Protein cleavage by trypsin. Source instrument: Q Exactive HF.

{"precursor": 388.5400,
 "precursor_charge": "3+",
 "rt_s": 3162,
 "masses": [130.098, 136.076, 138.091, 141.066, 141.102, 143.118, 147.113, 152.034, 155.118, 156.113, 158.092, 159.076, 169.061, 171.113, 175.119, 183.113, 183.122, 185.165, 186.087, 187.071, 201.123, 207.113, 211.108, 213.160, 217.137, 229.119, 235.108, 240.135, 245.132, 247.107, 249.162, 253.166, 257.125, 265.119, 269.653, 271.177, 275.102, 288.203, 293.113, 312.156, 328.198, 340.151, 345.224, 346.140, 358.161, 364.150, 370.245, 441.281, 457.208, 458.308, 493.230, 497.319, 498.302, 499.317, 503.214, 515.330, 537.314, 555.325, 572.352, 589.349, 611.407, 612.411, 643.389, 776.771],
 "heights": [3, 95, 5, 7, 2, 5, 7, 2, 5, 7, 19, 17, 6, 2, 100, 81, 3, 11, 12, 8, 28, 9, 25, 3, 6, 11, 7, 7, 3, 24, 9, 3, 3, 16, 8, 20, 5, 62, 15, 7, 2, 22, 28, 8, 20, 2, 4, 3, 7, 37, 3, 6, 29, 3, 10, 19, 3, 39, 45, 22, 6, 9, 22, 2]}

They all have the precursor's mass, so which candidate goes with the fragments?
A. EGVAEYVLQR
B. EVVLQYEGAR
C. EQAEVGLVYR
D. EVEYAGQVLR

EVEYAGQVLR, labeled D.

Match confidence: 99%
Ions assigned: y1 175.119, y2 288.203, y4 515.330, y5 572.352, y6 643.389, b2 229.119, b3 358.161, y1-NH3 158.092, y2-NH3 271.177, y3-NH3 370.245, y4-H2O 497.319, y4-NH3 498.302, y5-NH3 555.325, b2-H2O 211.108, b3-H2O 340.151, b4-H2O 503.214, a2 201.123, int VL-CO 185.165, int GQ 186.087, int YA-CO 207.113, int VL 213.160, int YA 235.108, int AGQ 257.125, int EY-CO 265.119, int EY-H2O 275.102, int EY 293.113, int EYA-H2O 346.140, int EYA 364.150, Y immonium 136.076